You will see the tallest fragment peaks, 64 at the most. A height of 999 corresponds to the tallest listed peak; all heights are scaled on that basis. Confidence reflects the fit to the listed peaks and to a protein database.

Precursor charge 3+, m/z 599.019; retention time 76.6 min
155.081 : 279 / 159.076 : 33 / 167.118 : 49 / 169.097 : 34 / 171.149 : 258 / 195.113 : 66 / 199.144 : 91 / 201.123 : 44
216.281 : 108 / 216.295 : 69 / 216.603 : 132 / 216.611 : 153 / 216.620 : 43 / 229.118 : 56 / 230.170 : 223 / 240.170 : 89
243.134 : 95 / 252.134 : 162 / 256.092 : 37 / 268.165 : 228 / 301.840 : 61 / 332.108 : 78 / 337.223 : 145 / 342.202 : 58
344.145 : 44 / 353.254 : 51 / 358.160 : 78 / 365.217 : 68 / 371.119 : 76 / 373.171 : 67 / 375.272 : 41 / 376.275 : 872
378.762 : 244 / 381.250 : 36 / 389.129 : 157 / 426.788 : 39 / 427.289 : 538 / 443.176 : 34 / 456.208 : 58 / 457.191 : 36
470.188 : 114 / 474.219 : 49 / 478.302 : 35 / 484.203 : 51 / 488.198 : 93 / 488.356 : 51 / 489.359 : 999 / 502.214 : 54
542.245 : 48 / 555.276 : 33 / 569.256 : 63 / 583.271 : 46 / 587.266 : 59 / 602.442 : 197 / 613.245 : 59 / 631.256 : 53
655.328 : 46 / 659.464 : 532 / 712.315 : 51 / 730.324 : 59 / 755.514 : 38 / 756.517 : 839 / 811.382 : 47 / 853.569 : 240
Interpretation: VVGTDDIELPPGILK[+229.1629]
Assignment confidence: 0.99
Elemental formula: C79[13C]4H140N17[15N]O25; Monoisotopic mass: 1794.0342 Da; Intensity explained: 76%; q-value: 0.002; From protein: Hemocyanin type 1 (A0A7R6RYX0); Protein positions: 2887-2901; Precursor neutral mass: 1794.035 Da; Residues whose order the peaks leave open: G3-D6, I7-L9
Explained peaks: 376.275 (y1), 489.359 (y2), 602.442 (y3), 659.464 (y4), 756.517 (y5), 378.762 (y5²⁺), 853.569 (y6), 427.289 (y6²⁺), 199.144 (b2), 587.266 (b6), 569.256 (b6-H2O), 811.382 (b8-H2O), 171.149 (a2), 155.081 (internal-PG), 159.076 (internal-GT), 167.118 (internal-PP-CO), 195.113 (internal-PP), 201.123 (internal-DI-CO), 229.118 (internal-DI), 243.134 (internal-IE), 252.134 (internal-PPG), 268.165 (internal-PGI), 332.108 (internal-TDD), 344.145 (internal-DDI), 358.160 (internal-DIE), 365.217 (internal-LPPG), 373.171 (internal-VGTD), 381.250 (internal-PGIL), 389.129 (internal-GTDD), 478.302 (internal-PPGIL), 230.170 (intact tag)

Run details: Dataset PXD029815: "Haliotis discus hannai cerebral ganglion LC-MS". The sample was obtained from Haliotis discus hannai. The study asks why abalone movement behaviour differs between day and night. Cerebral ganglia of Haliotis discus hannai were collected at midnight (group D) and noon (group L) and compared by TMT quantitative proteomics; the labelled peptide mix was fractionated into 10 fractions, each run once. Sample details: run type: fraction series; material: cerebral ganglion; time of day: 00:00 (group D) and 12:00 (group L) mixed in TMT set. Enzymatic digestion was performed using trypsin. Mass spectrometer: LTQ FT. Fragmentation method: HCD.